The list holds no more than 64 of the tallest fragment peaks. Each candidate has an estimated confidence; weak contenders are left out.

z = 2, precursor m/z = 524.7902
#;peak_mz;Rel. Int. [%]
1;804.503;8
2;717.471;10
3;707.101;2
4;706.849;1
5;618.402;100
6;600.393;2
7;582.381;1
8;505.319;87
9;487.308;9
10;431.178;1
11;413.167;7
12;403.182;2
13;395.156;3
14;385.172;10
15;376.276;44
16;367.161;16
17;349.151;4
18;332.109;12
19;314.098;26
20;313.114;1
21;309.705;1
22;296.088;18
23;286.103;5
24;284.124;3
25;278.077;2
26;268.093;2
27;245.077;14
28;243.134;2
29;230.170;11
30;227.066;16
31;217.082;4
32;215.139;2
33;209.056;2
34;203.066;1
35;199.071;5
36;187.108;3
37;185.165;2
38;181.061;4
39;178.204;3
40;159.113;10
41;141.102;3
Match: SEDVLEK[TMT6plex]
Reliability: favoured
Annotation: 199.071: b2-H2O | 215.139: LE-CO internal | 217.082: b2 | 227.066: ED-H2O internal | 230.170: whole tag | 243.134: LE internal | 245.077: ED internal | 314.098: b3-H2O | 332.109: b3 | 376.276: y1 | 403.182: a4 | 413.167: b4-H2O | 431.178: b4 | 487.308: y2-H2O | 505.319: y2 | 600.393: y3-H2O | 618.402: y3 | 717.471: y4

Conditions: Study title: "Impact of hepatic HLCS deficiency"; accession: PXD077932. Sample: Mus musculus. Recorded for this sample: run type: fraction series; material: liver; genotype: Hlcs floxed; time: 24 h fasted; tmt mix: eGFP-injected control and iCre-injected Hlcs liver knockout; fraction: 16. For digestion, trypsin was used. Note that the data were acquired on Orbitrap Fusion Lumos with HCD fragmentation.